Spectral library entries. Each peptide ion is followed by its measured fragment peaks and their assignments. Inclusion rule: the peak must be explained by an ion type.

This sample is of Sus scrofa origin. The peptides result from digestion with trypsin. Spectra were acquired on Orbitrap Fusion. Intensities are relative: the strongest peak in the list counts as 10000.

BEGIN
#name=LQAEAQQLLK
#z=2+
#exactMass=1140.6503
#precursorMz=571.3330
m/e | intensity | assignment
--- | --- | ---
129.104 | 1854 | y1-H2O+
130.088 | 854 | y1-NH3+
147.114 | 2385 | y1+
183.077 | 565 | internal-AE-H2O
200.104 | 507 | internal-QA
201.090 | 603 | internal-AE
225.126 | 2439 | b2-NH3+
242.153 | 4702 | b2+
257.128 | 934 | internal-QQ
260.201 | 1371 | y2+
313.191 | 1116 | b3+
328.165 | 573 | internal-AQQ
373.288 | 974 | y3+
442.249 | 509 | y8-NH3++
484.321 | 973 | y4-NH3+
501.346 | 1079 | y4+
505.792 | 2588 | y9-H2O++
629.403 | 994 | y5+
641.336 | 1109 | b6+
700.445 | 2368 | y6+
752.375 | 750 | b7-NH3+
829.492 | 2756 | y7+
900.528 | 10000 | y8+
1011.563 | 1056 | y9-NH3+
1028.576 | 550 | y9+
END
Reliability: confident

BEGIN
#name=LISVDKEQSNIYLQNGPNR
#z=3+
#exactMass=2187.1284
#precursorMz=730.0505
m/e | intensity | assignment
--- | --- | ---
175.120 | 1077 | y1+
199.182 | 9307 | a2+
227.177 | 2423 | b2+
244.131 | 765 | internal-DK
386.217 | 940 | y3+
443.242 | 2905 | y4+
481.250 | 960 | y8++
549.286 | 960 | b10-NH3++
557.283 | 4214 | y5+
557.796 | 731 | b10++
614.334 | 1247 | b11++
668.322 | 1641 | y6-NH3+
685.343 | 6722 | y6+
798.427 | 7229 | y7+
913.493 | 645 | b8+
937.963 | 688 | y16++
938.462 | 1162 | y16++ M+1
944.474 | 1347 | y8-NH3+
961.491 | 10000 | y8+
972.472 | 745 | y17-H2O++
972.984 | 2781 | y17-NH3++
973.488 | 3897 | y17-NH3++ M+1
981.497 | 7482 | y17++
1074.572 | 1016 | y9+
1075.582 | 1212 | y9+ M+1
1097.563 | 758 | b10-NH3+
1114.580 | 3454 | b10+
1188.614 | 770 | y10+
1227.662 | 1469 | b11+
1275.652 | 772 | y11+
1276.659 | 830 | y11+ M+1
1390.720 | 975 | b12+
1532.762 | 896 | y13+
END
Reliability: confident

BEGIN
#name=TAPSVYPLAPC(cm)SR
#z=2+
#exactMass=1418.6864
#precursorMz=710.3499
m/e | intensity | assignment
--- | --- | ---
145.097 | 418 | a2+
157.097 | 226 | internal-PS-CO
167.081 | 417 | internal-PS-H2O
173.092 | 303 | b2+
185.091 | 828 | internal-PS
266.149 | 1926 | internal-PSV-H2O
284.160 | 1548 | internal-PSV
339.166 | 177 | b4-H2O+
401.201 | 380 | y7++
438.235 | 713 | b5-H2O+
447.224 | 1063 | internal-PSVY
456.244 | 342 | b5+
482.731 | 406 | y8++
520.219 | 1136 | y4+
544.281 | 134 | internal-PSVYP
591.255 | 714 | y5+
601.297 | 443 | b6-H2O+
615.307 | 135 | y11-H2O++
619.309 | 313 | b6+
624.308 | 2561 | y11++
704.341 | 391 | y6+
801.392 | 10000 | y7+
964.455 | 4900 | y8+
1063.523 | 979 | y9+
1150.554 | 765 | y10+
1247.604 | 785 | y11+
END
Reliability: confident